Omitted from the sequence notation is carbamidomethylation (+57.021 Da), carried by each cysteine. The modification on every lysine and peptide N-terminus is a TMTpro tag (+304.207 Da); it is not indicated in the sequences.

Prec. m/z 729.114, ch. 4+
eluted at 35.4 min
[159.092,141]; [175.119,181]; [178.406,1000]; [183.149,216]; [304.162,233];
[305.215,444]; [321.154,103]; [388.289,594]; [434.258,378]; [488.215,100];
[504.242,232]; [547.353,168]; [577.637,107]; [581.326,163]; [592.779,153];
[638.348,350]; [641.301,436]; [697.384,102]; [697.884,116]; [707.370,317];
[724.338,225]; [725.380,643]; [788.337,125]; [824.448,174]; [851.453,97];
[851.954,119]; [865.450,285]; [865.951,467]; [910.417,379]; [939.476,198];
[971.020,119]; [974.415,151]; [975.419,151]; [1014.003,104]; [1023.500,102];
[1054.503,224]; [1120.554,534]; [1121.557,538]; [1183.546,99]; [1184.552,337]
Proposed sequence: EFGSVDDENKPIWM(ox)HAEER
Estimated confidence: 99%
Mods: oxidation on M14
Elemental formula: C115[13C]14H195N29[15N]4O41S
Calculated monoisotopic mass: 2912.4260 Da
Intensity explained: 77%
Cleavages seen: 15 of 18
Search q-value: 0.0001
Neutral mass: 2912.427 Da
Order taken from the database: N9-K10, P11-I12, A16-E17
Fragment annotation: immonium W (159.092), y1 (175.119), y2 (304.162), whole tag (305.215), y5++ (321.154), b1 (434.258), y4 (504.242), NK internal (547.353), y11+++ (577.637), b2 (581.326), y9++ (592.779), b3 (638.348), y5 (641.301), a4 (697.384), b4-H2O (707.370), y6-CH4SO (724.338), b4 (725.380), y6 (788.337), b5 (824.448), b10++ (865.450), y11++ (865.951), y7-CH4SO (910.417), b6 (939.476), y7 (974.415), y7 13C (975.419), y8-CH4SO (1023.500), b7 (1054.503), y9-CH4SO (1120.554), y9-CH4SO 13C (1121.557), b8 (1183.546), y9 (1184.552)

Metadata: The sample was sourced from Homo sapiens. The protease here was trypsin. Fragmentation: HCD; instrument: Orbitrap Fusion Lumos.